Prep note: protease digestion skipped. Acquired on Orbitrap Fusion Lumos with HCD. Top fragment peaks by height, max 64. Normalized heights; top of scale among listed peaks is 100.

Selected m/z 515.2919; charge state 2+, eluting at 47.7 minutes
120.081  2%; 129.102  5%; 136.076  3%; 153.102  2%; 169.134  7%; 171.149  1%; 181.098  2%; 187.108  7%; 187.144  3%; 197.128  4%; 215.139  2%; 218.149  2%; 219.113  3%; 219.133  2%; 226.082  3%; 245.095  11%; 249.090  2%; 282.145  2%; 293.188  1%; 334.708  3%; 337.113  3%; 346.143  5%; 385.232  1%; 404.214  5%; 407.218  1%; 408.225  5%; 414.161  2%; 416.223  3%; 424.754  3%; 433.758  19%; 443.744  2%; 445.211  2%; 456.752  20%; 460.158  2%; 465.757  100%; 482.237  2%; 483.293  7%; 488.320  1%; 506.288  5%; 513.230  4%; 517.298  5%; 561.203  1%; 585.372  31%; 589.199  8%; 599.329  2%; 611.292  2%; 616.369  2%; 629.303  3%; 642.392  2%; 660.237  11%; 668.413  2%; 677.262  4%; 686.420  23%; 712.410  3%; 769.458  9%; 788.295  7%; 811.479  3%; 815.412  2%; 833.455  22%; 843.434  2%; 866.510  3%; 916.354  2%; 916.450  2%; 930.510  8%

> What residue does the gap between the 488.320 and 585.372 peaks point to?
Taking the difference yields 97.052, in agreement with proline (P), residue mass 97.053.

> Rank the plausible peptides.
VPM(ox)TPLRTV
Assignment confidence: secure
Not ruled out: none in contention

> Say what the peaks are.
219.133 → y2
488.320 → y4
585.372 → y5
293.188 → y5 2+
686.420 → y6
833.455 → y7
930.510 → y8
465.757 → y8 2+
197.128 → b2
445.211 → b4
456.752 → b8 2+
668.413 → y6-H2O
334.708 → y6-H2O 2+
769.458 → y7-CH4SO
408.225 → y7-H2O 2+
866.510 → y8-CH4SO
433.758 → y8-CH4SO 2+
169.134 → a2
483.293 → precursor-CH4SO 2+
506.288 → precursor-H2O 2+
245.095 → int PM(ox)
249.090 → int M(ox)T
346.143 → int PM(ox)T

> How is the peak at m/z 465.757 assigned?
Ion: y8 2+. m/z: 465.757. Corresponds to the last 8 residues (PMTPLRTV), charge 2+.

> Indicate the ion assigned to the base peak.
The identity of the m/z 465.757 peak is y8 2+: the last 8 residues (PMTPLRTV), charge 2+.